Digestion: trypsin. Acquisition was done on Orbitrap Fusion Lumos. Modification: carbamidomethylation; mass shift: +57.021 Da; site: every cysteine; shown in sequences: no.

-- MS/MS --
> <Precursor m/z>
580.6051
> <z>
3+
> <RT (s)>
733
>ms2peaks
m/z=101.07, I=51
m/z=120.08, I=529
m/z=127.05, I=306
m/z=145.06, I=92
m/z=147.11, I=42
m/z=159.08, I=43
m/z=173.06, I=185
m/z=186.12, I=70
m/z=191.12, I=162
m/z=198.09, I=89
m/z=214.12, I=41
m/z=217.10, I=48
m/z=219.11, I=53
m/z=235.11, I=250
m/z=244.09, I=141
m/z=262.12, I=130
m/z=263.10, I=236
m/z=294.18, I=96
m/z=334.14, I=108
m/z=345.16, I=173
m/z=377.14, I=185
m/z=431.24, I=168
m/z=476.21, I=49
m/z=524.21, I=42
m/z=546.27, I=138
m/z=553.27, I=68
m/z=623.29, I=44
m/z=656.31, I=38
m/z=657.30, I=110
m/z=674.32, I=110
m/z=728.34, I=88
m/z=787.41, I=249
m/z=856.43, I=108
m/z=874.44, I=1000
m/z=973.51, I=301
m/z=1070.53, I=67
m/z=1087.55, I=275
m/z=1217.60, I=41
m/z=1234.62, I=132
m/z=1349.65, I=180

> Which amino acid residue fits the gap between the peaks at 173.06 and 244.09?
The distance between the peaks is 71.03, which fits the residue mass of alanine (A), 71.04.

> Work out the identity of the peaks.
y1 +K = 147.11, y2 +F = 294.18, y3 +H = 431.24, y4 +D = 546.27, y5 +Q = 674.32, y6 +L = 787.41, y7 +S = 874.44, y8 +V = 973.51, y9 +N = 1087.55, y10 +F = 1234.62, y11 +D = 1349.65, b2 +GD = 173.06, b3 +A = 244.09, y5-H2O = 656.31, y5-NH3 = 657.30, y7-H2O = 856.43, y9-NH3 = 1070.53, y10-NH3 = 1217.60, a2 = 145.06, internal-NV-CO = 186.12, internal-AF-CO = 191.12, internal-NV = 214.12, internal-AF = 219.11, internal-FD-CO = 235.11, internal-FN = 262.12, internal-FD = 263.10, internal-DAF = 334.14, internal-DFN = 377.14, internal-DFNV = 476.21, internal-FDFN = 524.21, imm. Q = 101.07, imm. F = 120.08

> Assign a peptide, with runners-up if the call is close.
GDAFDFNVSLQDHFK
Probability correct: 99%

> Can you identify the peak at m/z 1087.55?
The identity of the m/z 1087.55 peak is y9: the last 9 residues (NVSLQDHFK), charge 1+.

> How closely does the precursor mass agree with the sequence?
theoretical_mz=580.6056; error=-0.9 ppm.